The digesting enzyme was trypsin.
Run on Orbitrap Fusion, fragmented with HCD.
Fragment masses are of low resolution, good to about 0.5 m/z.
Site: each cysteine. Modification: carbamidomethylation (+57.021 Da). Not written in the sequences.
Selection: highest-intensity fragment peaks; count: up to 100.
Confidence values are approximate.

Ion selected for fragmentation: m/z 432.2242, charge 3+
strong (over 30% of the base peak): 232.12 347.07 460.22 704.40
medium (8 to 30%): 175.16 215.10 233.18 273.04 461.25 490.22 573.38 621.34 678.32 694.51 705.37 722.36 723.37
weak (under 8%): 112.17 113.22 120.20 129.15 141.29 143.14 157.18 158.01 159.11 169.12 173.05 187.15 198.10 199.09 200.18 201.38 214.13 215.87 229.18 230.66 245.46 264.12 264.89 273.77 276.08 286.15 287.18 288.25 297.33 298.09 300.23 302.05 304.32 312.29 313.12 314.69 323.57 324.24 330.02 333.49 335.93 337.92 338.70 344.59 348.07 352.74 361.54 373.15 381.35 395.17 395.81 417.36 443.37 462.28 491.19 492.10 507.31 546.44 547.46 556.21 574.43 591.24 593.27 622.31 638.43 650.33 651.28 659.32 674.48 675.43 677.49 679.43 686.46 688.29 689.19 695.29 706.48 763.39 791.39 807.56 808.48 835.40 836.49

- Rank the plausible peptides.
  FRGEMTILDGR
Certainty: near certain
Close rivals: none

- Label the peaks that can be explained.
  175.16 (y1), 215.10 (y2-NH3), 232.12 (y2), 347.07 (y3), 460.22 (y4), 461.25 (y4 isotope), 490.22 (b4), 491.19 (b4 isotope), 573.38 (y5), 621.34 (b5), 622.31 (b5 isotope), 704.40 (b6-H2O), 705.37 (b6-H2O isotope), 722.36 (b6), 723.37 (b6 isotope), 835.40 (b7), 836.49 (b7 isotope)